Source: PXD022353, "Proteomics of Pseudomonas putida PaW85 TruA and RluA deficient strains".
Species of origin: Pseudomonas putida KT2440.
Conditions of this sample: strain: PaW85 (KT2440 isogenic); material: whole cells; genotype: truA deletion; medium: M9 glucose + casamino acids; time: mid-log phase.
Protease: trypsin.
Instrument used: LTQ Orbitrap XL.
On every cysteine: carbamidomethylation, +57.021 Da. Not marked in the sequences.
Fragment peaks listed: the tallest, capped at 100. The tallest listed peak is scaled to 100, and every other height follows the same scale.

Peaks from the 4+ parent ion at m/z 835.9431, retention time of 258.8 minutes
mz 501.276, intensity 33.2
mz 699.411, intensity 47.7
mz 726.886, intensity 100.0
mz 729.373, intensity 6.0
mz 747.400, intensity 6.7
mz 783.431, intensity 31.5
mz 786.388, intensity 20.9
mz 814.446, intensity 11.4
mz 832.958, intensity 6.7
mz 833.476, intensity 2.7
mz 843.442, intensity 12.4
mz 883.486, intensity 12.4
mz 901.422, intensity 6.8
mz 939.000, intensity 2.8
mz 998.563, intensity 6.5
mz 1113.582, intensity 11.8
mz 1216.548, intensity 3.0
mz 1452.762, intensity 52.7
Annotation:
699.41 y6
814.45 y7
998.56 y9
1113.58 y10
1452.76 y13
726.89 y13++
783.43 y14++
832.96 y15++
883.49 y16++
843.44 b8
939.00 y17-NH3++
Peptide candidates:
* LAISTLEDLAEGSFQTVIPEIDAIDPAKVER | 90%
Mods: none | Elemental formula: C148H242N36O51 | Share of listed intensity explained: 79% | Bonds covered: 9 of 30 | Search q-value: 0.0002 | Precursor neutral mass: 3339.743 Da